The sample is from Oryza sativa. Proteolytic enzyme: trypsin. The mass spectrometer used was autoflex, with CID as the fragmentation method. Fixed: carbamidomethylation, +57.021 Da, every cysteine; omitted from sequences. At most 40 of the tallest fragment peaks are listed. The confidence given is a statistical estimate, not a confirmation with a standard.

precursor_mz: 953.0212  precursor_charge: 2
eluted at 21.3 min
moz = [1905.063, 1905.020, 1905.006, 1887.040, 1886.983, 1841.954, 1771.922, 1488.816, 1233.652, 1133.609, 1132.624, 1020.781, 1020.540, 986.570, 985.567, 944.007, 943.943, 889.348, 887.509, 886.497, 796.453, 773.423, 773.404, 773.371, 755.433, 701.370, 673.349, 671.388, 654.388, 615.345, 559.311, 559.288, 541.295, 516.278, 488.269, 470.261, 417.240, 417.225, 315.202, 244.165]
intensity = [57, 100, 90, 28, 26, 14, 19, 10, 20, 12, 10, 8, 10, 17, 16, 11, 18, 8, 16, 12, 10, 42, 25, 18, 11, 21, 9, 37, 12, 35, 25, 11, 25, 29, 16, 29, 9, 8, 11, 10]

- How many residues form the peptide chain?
  The peptide has 20 residues.

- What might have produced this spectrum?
  TTLTAALTM(ox)VLASVGGSAPK
Conf.: firm, 99%

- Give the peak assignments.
  244.165,y2
315.202,y3
417.240,b4
470.261,b5-18
488.269,b5
516.278,y6
541.295,b6-18
559.311,b6
615.345,y7
654.388,b7-18
755.433,b8-18
773.423,y9
886.497,y10
944.007,p-18^2
985.567,y11
986.570,y11 isotope
1132.624,b11
1233.652,y13
1488.816,y16

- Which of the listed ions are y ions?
  y2, y3, y6, y7, y9, y10, y11, y13 and y16.

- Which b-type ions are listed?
  b4, b5, b6 and b11.